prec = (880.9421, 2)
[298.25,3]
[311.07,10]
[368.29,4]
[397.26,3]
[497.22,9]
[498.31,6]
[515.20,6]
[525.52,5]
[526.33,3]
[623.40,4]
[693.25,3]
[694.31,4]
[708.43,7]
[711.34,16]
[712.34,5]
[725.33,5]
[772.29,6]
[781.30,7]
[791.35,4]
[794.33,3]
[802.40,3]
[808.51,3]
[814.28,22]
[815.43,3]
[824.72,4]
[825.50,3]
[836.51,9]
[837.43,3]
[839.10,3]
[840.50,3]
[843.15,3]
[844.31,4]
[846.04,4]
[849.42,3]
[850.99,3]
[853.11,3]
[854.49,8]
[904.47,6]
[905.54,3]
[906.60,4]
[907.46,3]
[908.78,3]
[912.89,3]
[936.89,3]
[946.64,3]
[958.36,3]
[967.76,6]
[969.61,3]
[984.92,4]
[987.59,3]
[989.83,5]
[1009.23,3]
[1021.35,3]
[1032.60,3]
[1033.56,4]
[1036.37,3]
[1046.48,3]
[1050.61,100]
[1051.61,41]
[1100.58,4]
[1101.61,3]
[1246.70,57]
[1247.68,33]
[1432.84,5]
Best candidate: EAQGEPVPVEQVTHLQ
Est. probability: 0.99
Other contenders: none
Mods: none; Calculated mass: 1759.8741 Da; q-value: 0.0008; From protein: Probable sphingolipid long chain base-responsive protein pil1 (pil1, O74960); Position in protein: 290-305; Species: Schizosaccharomyces pombe; Precursor neutral mass: 1759.870 Da; Residues the ladder does not order: E1-Q3, G4-E5, P6-V7, Q11-T13, H14-Q16
Assigned peaks:
311.07  b3-H2O
368.29  b4-H2O
397.26  y3
497.22  b5-H2O
515.20  b5
693.25  b7-H2O
694.31  b7-NH3
711.34  b7
712.34  b7 isotope
725.33  y6
791.35  b8-NH3
808.51  b8
836.51  y7-H2O
854.49  y7
907.46  b9
1032.60  y9-H2O
1033.56  y9-NH3
1050.61  y9
1051.61  y9 isotope
1246.70  y11
1247.68  y11 isotope
1432.84  y13

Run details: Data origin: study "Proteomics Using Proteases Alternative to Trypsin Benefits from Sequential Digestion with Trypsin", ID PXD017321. Sampled organism(s): Schizosaccharomyces pombe OY26. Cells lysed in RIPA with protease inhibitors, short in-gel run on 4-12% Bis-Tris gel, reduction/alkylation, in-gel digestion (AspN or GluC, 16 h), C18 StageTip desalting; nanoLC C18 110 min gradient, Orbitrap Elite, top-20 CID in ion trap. Digested with Asp-N. Fragmentation was carried out by CID, with LTQ Orbitrap Elite as the instrument. Fragment tolerance: 0.5 m/z.